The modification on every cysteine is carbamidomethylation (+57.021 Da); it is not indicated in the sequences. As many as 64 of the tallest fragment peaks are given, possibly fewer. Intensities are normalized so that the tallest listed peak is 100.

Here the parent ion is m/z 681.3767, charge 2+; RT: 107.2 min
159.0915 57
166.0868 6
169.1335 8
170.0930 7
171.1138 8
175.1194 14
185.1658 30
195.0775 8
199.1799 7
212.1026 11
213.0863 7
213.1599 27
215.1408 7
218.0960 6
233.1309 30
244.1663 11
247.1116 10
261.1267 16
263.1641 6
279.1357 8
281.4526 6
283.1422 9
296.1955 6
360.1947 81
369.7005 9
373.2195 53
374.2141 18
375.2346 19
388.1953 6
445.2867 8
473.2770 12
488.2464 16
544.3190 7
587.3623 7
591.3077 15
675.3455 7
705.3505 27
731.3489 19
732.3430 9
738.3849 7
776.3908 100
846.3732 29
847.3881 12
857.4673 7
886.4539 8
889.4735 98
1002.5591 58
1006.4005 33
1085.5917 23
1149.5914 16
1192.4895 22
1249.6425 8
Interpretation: LVM(ox)ILANTDSIR - very strong
Molecular formula: C58H104N16O19S | Monoisotopic mass: 1360.7384 Da | Share of listed intensity explained: 57% | Protein's organism: Aquifex aeolicus | Observed mass: 1360.739 Da | Order not shown by the fragments: L1-V2, T8-D9, S10-I11
Peak labels:
- 175.1194: y1
- 185.1658: a2
- 213.1599: b2
- 233.1309: int(M(ox)I-CO)
- 247.1116: int(VM(ox))
- 261.1267: int(M(ox)I)
- 296.1955: b3-CH4SO
- 360.1947: b3
- 375.2346: y3
- 445.2867: a4
- 473.2770: b4
- 591.3077: y5
- 705.3505: y6
- 776.3908: y7
- 889.4735: y8
- 1002.5591: y9
- 1085.5917: y10-CH4SO
- 1149.5914: y10
Likely interfering peptide: AVWCDGWDPTR (2+), giving b2 171.1138, y3 373.2195, y4 488.2464, y6 731.3489, y7 846.3732, y8 1006.4005, y9 1192.4895

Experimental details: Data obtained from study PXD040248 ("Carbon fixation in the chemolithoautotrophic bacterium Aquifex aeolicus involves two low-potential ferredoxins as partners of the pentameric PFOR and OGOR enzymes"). Biological source: Aquifex aeolicus. Experimental condition: strain: VF5; material: cells; medium: SME mineral medium with H2/CO2 and thiosulfate; time: late exponential phase; extract: soluble fraction. The protease here was trypsin. The spectra come from Q Exactive, and fragmentation was by HCD.